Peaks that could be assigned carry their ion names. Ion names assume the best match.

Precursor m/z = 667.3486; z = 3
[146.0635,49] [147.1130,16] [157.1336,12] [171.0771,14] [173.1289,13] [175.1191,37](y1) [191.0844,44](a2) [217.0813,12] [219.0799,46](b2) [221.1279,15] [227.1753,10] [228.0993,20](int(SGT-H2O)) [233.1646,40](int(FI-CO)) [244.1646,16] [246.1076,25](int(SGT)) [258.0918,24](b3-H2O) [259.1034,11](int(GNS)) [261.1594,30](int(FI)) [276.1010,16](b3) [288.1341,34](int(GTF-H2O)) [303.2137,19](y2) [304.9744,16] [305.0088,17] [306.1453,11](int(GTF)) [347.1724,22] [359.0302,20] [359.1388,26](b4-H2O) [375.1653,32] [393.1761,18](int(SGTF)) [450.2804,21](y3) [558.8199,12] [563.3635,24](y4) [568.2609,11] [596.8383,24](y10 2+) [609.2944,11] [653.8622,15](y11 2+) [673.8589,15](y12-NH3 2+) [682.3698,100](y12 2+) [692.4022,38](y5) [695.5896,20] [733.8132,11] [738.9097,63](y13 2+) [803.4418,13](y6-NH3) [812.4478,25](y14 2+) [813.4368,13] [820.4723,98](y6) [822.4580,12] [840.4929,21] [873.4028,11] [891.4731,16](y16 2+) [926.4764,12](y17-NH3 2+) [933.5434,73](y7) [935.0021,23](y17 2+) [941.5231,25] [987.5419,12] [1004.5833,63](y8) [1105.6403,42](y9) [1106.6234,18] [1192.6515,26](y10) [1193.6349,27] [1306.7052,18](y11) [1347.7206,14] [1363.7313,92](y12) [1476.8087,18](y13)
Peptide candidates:
- MSGTFIGNSTAIQELFKR (99%)
Mods: none
Theoretical neutral mass: 1999.0197 Da
Precursor error: +2.1 ppm
Cleavages seen: 17 of 17
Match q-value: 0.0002
Measured neutral mass: 1999.024 Da
Order not shown by the fragments: none

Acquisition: Protease used: trypsin. How were the spectra acquired? On Q Exactive HF-X, using HCD.